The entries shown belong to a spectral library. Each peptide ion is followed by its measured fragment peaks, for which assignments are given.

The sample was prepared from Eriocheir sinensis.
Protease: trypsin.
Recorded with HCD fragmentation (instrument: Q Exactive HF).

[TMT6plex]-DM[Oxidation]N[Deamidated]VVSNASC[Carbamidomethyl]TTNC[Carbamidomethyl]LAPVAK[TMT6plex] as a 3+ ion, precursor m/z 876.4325
> (107.967,5)
> (110.071,2)
> (133.043,7) (imm. C(cam))
> (138.055,3)
> (141.102,2) (int(AP-CO))
> (169.097,4) (int(AP))
> (169.133,7) (int(PV-CO))
> (171.077,2)
> (175.119,3)
> (185.092,2)
> (197.128,5) (int(PV))
> (230.170,14) (intact tag)
> (246.127,2)
> (248.180,6)
> (275.081,5) (int(NC[Carbamidomethyl]))
> (298.139,3)
> (322.220,9) (y4²⁺)
> (339.670,2)
> (345.159,3) (int(C[Carbamidomethyl]LA))
> (345.196,2) (b1)
> (369.175,2)
> (376.128,2) (int(TNC[Carbamidomethyl]))
> (376.275,18) (y1)
> (388.164,2) (int(NC[Carbamidomethyl]L))
> (397.207,2)
> (403.201,3)
> (447.312,29) (y2)
> (477.175,2) (int(C[Carbamidomethyl]TTN))
> (494.734,2)
> (539.257,16)
> (543.262,2) (b3-CH4SO)
> (546.381,6) (y3)
> (582.775,3)
> (598.339,2)
> (607.259,7) (b3)
> (642.328,2) (b4-CH4SO)
> (642.432,5)
> (643.433,100) (y4)
> (706.327,11) (b4)
> (714.470,30) (y5)
> (741.397,4) (b5-CH4SO)
> (754.830,4)
> (766.428,4)
> (772.477,7)
> (805.396,21) (b5)
> (827.554,9) (y6)
> (843.513,2)
> (843.836,5)
> (845.920,2)
> (892.433,5) (b6)
> (900.874,10)
> (934.519,5)
> (942.471,2) (b7-CH4SO)
> (987.583,4) (y7)
> (1006.470,6) (b7)
> (1013.510,3) (b8-CH4SO)
> (1076.555,2)
> (1077.507,9) (b8)
> (1101.636,2) (y8)
> (1146.524,3) (b9-H2O)
> (1164.539,8) (b9)
> (1211.684,3)
> (1324.566,4) (b10)
> (1425.622,2) (b11)
Posterior probability: 99%

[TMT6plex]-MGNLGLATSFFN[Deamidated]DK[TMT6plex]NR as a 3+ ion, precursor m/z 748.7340
> (102.055,7)
> (107.967,8)
> (110.072,7)
> (112.087,6) (imm. R-NH3)
> (120.081,33) (imm. F)
> (136.076,20)
> (169.134,7)
> (173.149,6)
> (175.119,26) (y1)
> (199.108,11)
> (227.102,16)
> (230.170,65) (intact tag)
> (248.180,8)
> (301.207,8)
> (323.713,45) (y3²⁺)
> (333.215,7) (a1)
> (351.693,8)
> (361.210,10) (b1)
> (365.238,6)
> (376.275,24)
> (381.227,100) (y4²⁺)
> (400.275,21)
> (408.236,7)
> (419.716,16)
> (433.297,12)
> (438.740,25) (y5²⁺)
> (473.327,17)
> (499.380,13)
> (532.275,20) (b3)
> (601.338,6)
> (617.365,8) (a4)
> (626.370,21)
> (634.339,9)
> (645.359,9) (b4)
> (646.419,11) (y3)
> (702.380,41) (b5)
> (718.398,6)
> (724.402,8)
> (730.404,7)
> (734.058,6)
> (742.729,14) (parent-H2O³⁺)
> (755.322,8)
> (761.445,16) (y4)
> (772.929,22)
> (785.932,7)
> (789.438,6)
> (800.419,7) (y12²⁺)
> (815.464,21) (b6)
> (852.466,6)
> (859.445,6) (y5-NH3)
> (876.473,11) (y5)
> (886.501,16) (b7)
> (892.536,11)
> (942.490,7) (y15²⁺)
> (981.417,10)
> (987.549,7) (b8)
> (1023.541,9) (y6)
> (1035.525,10)
> (1043.533,7)
> (1044.032,20)
> (1207.513,9)
> (1208.516,9)
> (1257.640,6) (y8)
> (1483.745,17) (b12)
Posterior probability: 99%